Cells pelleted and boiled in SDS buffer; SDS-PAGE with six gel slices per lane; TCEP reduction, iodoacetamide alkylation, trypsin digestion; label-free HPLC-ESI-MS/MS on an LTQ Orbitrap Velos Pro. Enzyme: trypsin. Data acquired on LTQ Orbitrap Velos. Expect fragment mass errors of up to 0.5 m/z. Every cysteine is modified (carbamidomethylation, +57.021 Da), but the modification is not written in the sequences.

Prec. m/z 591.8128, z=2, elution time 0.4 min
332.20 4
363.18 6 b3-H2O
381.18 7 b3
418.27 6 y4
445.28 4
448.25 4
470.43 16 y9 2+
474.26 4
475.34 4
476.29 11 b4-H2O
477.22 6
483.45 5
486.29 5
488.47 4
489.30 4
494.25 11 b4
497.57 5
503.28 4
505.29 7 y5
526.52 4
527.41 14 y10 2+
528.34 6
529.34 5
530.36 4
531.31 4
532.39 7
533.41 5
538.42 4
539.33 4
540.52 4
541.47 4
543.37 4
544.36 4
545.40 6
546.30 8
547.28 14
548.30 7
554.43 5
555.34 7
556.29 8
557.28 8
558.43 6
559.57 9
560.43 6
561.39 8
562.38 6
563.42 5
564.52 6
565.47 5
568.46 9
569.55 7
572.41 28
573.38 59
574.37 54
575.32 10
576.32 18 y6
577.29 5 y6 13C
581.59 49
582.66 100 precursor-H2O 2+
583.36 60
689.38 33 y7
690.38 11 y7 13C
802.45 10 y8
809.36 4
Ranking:
1) ENHIIASGSVR (prob. 0.99)
Elemental formula: C49H83N17O17; Matched intensity: 33%; Measured neutral mass: 1181.611 Da; Order taken from the database: G8-R11